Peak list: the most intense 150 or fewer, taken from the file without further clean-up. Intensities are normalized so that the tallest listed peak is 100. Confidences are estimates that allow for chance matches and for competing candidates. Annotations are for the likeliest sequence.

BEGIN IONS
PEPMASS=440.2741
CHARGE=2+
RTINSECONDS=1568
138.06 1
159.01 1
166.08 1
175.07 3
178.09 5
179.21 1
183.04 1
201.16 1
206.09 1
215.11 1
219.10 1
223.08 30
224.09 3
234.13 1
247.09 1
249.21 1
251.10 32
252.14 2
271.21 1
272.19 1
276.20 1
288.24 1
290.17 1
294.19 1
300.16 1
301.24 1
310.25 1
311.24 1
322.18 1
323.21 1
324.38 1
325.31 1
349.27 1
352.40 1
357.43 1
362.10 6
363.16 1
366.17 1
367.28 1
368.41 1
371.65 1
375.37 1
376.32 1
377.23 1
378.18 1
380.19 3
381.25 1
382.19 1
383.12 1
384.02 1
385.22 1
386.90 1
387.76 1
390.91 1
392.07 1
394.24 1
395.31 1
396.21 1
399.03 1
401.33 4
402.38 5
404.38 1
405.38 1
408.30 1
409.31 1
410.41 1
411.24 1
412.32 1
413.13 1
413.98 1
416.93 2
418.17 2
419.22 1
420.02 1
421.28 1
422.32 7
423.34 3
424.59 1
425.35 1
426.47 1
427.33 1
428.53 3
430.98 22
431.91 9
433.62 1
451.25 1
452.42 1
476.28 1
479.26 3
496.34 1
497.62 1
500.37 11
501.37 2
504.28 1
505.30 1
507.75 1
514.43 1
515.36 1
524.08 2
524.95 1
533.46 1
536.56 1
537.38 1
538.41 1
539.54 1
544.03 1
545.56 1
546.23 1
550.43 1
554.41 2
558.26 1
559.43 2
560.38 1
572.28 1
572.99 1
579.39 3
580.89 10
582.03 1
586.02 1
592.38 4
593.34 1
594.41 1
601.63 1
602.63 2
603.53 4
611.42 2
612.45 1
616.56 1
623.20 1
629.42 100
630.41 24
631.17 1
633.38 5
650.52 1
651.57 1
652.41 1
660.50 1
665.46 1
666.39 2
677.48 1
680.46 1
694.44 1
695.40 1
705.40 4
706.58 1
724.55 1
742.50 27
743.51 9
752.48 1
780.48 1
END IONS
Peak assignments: 175.07 -> y1+ +R, 401.33 -> y3+ +II, 500.37 -> y4+ +V, 629.42 -> y5+ +E, 742.50 -> y6+ +I, 251.10 -> b2+ +HI, 380.19 -> b3+ +E, 479.26 -> b4+ +V, 592.38 -> b5+ +I, 705.40 -> b6+ +I, 611.42 -> y5-H2O+, 362.10 -> b3-H2O+, 223.08 -> a2+, 430.98 -> p-H2O++, 363.16 -> b3-H2O+ 13C, 501.37 -> y4+ 13C, 593.34 -> b5+ 13C, 630.41 -> y5+ 13C, 706.58 -> b6+ 13C, 743.51 -> y6+ 13C
Call: HIEVIIR - 99%
PTMs: none | Formula: C40H70N12O10 | Calculated monoisotopic mass: 878.5338 Da | Error: -0.2 ppm | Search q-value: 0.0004

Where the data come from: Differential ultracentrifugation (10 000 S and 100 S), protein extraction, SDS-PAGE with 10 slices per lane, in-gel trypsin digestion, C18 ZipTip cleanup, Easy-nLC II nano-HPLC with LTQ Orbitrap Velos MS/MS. Sample details: run type: fraction series; organism: Methanosaeta and Candidatus Velamenicoccus archaeovorus (enrichment culture); material: cells; medium: methanogenic medium with limonene as carbon source; extract: 10 000 S pellet (10kS cells); fraction: gel slice 01. Protein cleavage by trypsin. The spectra come from LTQ Orbitrap Velos, and fragmentation was by CID. Expect fragment mass errors of up to 0.5 m/z.